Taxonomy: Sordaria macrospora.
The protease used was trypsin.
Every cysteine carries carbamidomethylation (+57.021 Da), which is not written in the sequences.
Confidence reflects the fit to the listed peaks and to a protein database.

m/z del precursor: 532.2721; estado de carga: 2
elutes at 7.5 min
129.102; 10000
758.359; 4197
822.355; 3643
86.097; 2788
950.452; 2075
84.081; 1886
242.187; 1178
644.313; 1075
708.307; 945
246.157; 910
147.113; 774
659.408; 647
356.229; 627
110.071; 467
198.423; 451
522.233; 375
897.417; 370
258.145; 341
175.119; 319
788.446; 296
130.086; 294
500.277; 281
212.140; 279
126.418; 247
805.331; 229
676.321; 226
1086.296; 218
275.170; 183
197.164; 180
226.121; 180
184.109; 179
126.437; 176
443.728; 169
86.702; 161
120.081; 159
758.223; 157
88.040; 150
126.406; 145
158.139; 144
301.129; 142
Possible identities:
- IKNWM[Oxidation]EAR (confidence 0.99)
Error: +1.5 ppm; Share of listed intensity explained: 54%; Cleavages seen: 6 of 7; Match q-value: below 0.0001; Protein: Branched-chain-amino-acid aminotransferase (SMACR_03391, A0A8S8ZV85); Neutral mass: 1062.530 Da; Order not shown by the fragments: M5-E6
Fragment assignments:
175.119	y_1
246.157	y_2
522.233	y_4
708.307	y_5
822.355	y_6
950.452	y_7
242.187	b_2
356.229	b_3
644.313	y_5-CH4SO
758.359	y_6-CH4SO
805.331	y_6-NH3
84.081	imm K-NH3
86.097	imm L/I